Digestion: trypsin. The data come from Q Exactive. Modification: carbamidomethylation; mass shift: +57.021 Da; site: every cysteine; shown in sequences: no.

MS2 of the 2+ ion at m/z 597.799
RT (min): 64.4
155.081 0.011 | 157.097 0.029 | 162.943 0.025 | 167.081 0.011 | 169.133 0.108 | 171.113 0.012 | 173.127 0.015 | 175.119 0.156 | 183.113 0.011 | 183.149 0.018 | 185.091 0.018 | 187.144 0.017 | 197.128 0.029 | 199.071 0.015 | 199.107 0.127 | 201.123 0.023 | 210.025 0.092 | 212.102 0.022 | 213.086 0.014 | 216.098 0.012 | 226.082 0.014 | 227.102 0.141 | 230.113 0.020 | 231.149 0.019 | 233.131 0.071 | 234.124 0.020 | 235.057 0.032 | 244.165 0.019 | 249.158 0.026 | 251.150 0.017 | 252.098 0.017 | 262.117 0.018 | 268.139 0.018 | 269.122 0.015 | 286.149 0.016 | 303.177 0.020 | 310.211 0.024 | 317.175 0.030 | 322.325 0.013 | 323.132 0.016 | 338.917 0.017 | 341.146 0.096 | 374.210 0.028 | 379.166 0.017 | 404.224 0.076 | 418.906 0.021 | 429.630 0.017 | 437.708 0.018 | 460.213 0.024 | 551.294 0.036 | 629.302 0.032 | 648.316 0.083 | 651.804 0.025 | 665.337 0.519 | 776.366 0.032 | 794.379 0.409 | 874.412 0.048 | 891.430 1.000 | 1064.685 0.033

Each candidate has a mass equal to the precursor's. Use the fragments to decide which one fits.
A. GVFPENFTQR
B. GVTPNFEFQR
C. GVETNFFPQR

Best fit: A

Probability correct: 99%
Interpreted peaks: 175.119: y1; 303.177: y2; 404.224: y3; 551.294: y4; 665.337: y5; 794.379: y6; 891.430: y7; 157.097: b2; 286.149: y2-NH3; 776.366: y6-H2O; 437.708: y7-NH3^2; 874.412: b8-H2O; 199.107: int(PE-CO); 212.102: int(TQ-H2O); 227.102: int(PE); 230.113: int(TQ); 234.124: int(NF-CO); 262.117: int(NF); 341.146: int(PEN)